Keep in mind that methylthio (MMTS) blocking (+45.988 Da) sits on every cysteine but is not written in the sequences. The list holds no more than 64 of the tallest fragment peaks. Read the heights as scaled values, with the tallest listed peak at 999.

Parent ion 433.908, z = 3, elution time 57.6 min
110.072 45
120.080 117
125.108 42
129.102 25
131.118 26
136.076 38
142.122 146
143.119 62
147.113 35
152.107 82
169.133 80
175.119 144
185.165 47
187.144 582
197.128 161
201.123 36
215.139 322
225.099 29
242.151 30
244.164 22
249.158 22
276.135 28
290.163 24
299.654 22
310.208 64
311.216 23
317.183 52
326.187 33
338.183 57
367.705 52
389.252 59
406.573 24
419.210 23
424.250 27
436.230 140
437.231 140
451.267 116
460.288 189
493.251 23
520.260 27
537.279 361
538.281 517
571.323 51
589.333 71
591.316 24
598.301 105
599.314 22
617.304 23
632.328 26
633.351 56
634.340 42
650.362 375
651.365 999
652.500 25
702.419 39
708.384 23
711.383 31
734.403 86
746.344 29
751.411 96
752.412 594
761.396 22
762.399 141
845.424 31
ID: SHLLM(+15.99)LEATIR
Chance of being right: 0.90
Close rivals: -
Modified residues: oxidation on M5
Molecular formula: C56H98N16O17S
Theoretical neutral mass: 1298.7017 Da
Measured neutral mass: 1298.702 Da
Residues whose order the peaks leave open: S1-H2, T9-I10
Labelled peaks: 110.072 is imm(H), 175.119 is y(1), 225.099 is b(2), 299.654 is b(5)(2+), 338.183 is b(3), 389.252 is y(3), 451.267 is b(4), 460.288 is y(4), 571.323 is y(5)-H2O, 589.333 is y(5), 598.301 is b(5), 650.362 is parent(2+), 702.419 is y(6), 711.383 is b(6)

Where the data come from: Sample from Rattus norvegicus. Experimental condition: strain: BXH6 recombinant inbred; material: liver; genotype: Tuft1 nonsense mutant. Peptides were generated by digestion with trypsin. Precursors were fragmented using HCD; instrument: Orbitrap Exploris 480.